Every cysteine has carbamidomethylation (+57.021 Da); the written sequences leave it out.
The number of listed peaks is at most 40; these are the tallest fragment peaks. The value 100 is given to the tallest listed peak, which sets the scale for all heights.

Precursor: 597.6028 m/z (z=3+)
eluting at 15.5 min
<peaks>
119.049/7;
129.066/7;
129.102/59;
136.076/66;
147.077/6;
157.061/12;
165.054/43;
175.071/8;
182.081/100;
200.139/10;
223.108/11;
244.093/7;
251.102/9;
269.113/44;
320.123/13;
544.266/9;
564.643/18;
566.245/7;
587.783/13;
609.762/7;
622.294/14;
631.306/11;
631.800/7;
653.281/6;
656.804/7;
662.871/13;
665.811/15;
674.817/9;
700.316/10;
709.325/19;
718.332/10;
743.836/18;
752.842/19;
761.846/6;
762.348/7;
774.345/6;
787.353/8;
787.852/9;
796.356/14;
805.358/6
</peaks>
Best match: AKPRN(+0.98)QGGYGGSSSSSSY (moderate, 65%); AKPRNQ(+0.98)GGYGGSSSSSSY (very weak, 15%)
The site of the modification is ambiguous.
Precursor neutral mass: 1789.787 Da
Interpreted peaks, assuming the first: 136.076 imm. Y, 147.077 SS-CO internal, 157.061 SS-H2O internal, 175.071 SS internal, 182.081 y1, 200.139 b2, 244.093 N(+0.98)Q internal, 251.102 y2-H2O, 269.113 y2, 544.266 b11^2, 587.783 b12^2, 622.294 b13-H2O^2, 631.306 b13^2, 665.811 b14-H2O^2, 674.817 b14^2, 709.325 b15-H2O^2, 718.332 b15^2, 752.842 b16-H2O^2, 761.846 b16^2, 762.348 b16^2 isotope, 796.356 b17-H2O^2, 805.358 b17^2

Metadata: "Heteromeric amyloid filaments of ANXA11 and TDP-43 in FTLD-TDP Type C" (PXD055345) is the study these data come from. Taxonomy: Homo sapiens. Cleavage enzyme: chymotrypsin. Acquisition: HCD on Q Exactive Plus.